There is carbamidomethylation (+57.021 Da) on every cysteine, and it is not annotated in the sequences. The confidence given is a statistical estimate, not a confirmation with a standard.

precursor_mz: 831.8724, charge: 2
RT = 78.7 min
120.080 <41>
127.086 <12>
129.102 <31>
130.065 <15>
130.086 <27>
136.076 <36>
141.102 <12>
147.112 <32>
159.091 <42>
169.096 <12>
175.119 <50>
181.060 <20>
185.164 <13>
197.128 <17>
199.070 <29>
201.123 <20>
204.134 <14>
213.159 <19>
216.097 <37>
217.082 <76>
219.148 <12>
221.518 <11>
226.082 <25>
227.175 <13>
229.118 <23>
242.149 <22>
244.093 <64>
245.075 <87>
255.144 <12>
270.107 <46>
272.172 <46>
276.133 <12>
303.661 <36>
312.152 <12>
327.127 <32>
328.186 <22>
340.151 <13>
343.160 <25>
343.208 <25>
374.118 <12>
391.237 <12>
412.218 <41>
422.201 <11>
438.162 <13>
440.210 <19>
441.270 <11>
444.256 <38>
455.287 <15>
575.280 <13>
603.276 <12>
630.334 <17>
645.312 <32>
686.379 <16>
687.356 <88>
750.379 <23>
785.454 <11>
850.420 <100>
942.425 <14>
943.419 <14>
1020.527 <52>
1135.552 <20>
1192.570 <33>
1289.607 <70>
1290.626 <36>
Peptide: DEEPGDGLYGWTAPR
Assignment confidence: confident, 99%
Lower-ranked matches: -
PTMs: none
Molecular formula: C73H103N19O26
Theoretical neutral mass: 1661.7322 Da
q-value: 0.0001
Protein match: G patch domain-containing protein 1 (GPATCH1, Q9BRR8)
Protein positions: 313-327
Taxon: Homo sapiens
Precursor neutral mass: 1661.730 Da
Stretches of unproven order: D1-E2, G7-L8
Annotated peaks:
120.080 <41> (?)
127.086 <12> (?)
129.102 <31> (?)
130.065 <15> (?)
130.086 <27> (?)
136.076 <36> (Imm-Y)
141.102 <12> (int. AP-CO)
147.112 <32> (?)
159.091 <42> (Imm-W)
169.096 <12> (int. AP)
175.119 <50> (y1)
181.060 <20> (?)
185.164 <13> (?)
197.128 <17> (?)
199.070 <29> (?)
201.123 <20> (?)
204.134 <14> (?)
213.159 <19> (?)
216.097 <37> (?)
217.082 <76> (a2)
219.148 <12> (?)
221.518 <11> (?)
226.082 <25> (?)
227.175 <13> (?)
229.118 <23> (?)
242.149 <22> (?)
244.093 <64> (?)
245.075 <87> (b2)
255.144 <12> (y2-NH3)
270.107 <46> (int. PGD)
272.172 <46> (y2)
276.133 <12> (?)
303.661 <36> (?)
312.152 <12> (?)
327.127 <32> (int. PGDG)
328.186 <22> (?)
340.151 <13> (?)
343.160 <25> (int. GDGL)
343.208 <25> (y3)
374.118 <12> (b3)
391.237 <12> (?)
412.218 <41> (?)
422.201 <11> (?)
438.162 <13> (?)
440.210 <19> (int. PGDGL)
441.270 <11> (?)
444.256 <38> (y4)
455.287 <15> (?)
575.280 <13> (?)
603.276 <12> (int. PGDGLY)
630.334 <17> (y5)
645.312 <32> (y12²⁺)
686.379 <16> (?)
687.356 <88> (y6)
750.379 <23> (?)
785.454 <11> (?)
850.420 <100> (y7)
942.425 <14> (?)
943.419 <14> (?)
1020.527 <52> (y9)
1135.552 <20> (y10)
1192.570 <33> (y11)
1289.607 <70> (?)
1290.626 <36> (?)

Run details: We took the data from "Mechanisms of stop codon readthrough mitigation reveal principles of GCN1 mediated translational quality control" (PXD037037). The study covers Caenorhabditis elegans and Homo sapiens. Enzyme used for proteolysis: trypsin. The measurements used Q Exactive HF as the mass spectrometer and HCD for fragmentation.